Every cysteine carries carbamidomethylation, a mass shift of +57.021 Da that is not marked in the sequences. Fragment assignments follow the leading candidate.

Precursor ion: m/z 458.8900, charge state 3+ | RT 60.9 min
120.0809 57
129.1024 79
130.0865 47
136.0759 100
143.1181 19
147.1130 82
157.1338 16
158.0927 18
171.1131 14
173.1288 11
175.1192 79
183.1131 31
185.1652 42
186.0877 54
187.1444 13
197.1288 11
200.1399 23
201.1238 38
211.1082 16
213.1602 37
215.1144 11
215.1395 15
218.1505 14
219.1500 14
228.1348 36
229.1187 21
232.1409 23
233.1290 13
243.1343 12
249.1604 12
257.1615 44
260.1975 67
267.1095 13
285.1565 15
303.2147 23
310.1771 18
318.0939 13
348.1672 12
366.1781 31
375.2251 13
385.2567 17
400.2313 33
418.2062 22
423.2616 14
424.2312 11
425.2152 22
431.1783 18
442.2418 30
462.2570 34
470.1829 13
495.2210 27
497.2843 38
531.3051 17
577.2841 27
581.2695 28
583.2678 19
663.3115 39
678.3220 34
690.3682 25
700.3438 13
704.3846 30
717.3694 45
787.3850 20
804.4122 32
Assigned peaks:
  147.1130 y1 +K
  260.1975 y2 +L
  423.2616 y3 +Y
  229.1187 b2 +DI
  366.1781 b3 +H
  495.2210 b4 +E
  129.1024 y1-H2O
  130.0865 y1-NH3
  211.1082 b2-H2O
  348.1672 b3-H2O
  201.1238 a2
  136.0759 imm Y
What it could be:
1. DIHEVNEDYLK	99%
Modified residues: none
Precursor mass error: +1.4 ppm
Cleavages seen: 6 of 10
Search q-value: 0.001
Protein match: dTMP kinase (tmk, D5RBS9)
Protein positions: 169-179
Measured neutral mass: 1373.648 Da
Residues the ladder does not order: D1-I2, V5-D8

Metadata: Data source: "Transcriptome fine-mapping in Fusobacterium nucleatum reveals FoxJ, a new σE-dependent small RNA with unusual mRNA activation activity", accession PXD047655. Origin (species): Fusobacterium nucleatum subsp. nucleatum ATCC 23726. The sample: strain: ATCC 23726; material: cells; genome: NZ_CP028109.1. The protease used was trypsin. Which instrument and fragmentation? Orbitrap Fusion and HCD.